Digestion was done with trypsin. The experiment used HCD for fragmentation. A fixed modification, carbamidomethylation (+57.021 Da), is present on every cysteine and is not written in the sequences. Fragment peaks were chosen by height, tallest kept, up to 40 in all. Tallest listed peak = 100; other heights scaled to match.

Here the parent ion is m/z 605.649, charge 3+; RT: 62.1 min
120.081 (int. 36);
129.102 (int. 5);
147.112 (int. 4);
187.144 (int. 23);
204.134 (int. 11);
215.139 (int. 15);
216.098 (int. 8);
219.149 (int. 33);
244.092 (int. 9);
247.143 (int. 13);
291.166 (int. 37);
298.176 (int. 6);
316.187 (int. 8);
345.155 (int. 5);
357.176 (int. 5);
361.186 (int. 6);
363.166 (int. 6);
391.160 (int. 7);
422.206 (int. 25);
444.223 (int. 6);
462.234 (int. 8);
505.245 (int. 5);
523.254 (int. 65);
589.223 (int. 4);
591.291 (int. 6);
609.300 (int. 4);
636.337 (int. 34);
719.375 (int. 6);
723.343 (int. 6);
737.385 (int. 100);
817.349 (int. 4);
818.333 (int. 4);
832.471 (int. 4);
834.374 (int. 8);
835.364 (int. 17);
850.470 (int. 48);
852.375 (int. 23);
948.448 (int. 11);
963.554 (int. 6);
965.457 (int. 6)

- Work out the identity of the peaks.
  147.112: y1, 204.134: y2, 291.166: y3, 422.206: y4, 523.254: y5, 636.337: y6, 737.385: y7, 850.470: y8, 963.554: y9, 247.143: b2, 361.186: b3, 462.234: b4, 609.300: b5, 723.343: b6, 129.102: y1-H2O, 505.245: y5-H2O, 719.375: y7-H2O, 444.223: b4-H2O, 591.291: b5-H2O, 834.374: b7-H2O, 835.364: b7-NH3, 948.448: b8-NH3, 219.149: a2, 187.144: IT-CO internal, 215.139: IT internal, 216.098: NT internal, 244.092: NE internal, 298.176: TIT-H2O internal, 316.187: TIT internal, 345.155: NTF-H2O internal, 357.176: NEL internal, 363.166: NTF internal, 391.160: FNE internal, 120.081: imm(F)

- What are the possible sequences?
  FVNTFNELITITMSGK
Conf.: very high, 99%
Runners-up: none close

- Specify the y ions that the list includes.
  y1, y2, y3, y4, y5, y6, y7, y8 and y9.

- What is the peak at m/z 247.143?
  The peak at m/z 247.143 belongs to b2, i.e. the first 2 residues (FV), charge 1+.

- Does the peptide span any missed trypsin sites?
  None present.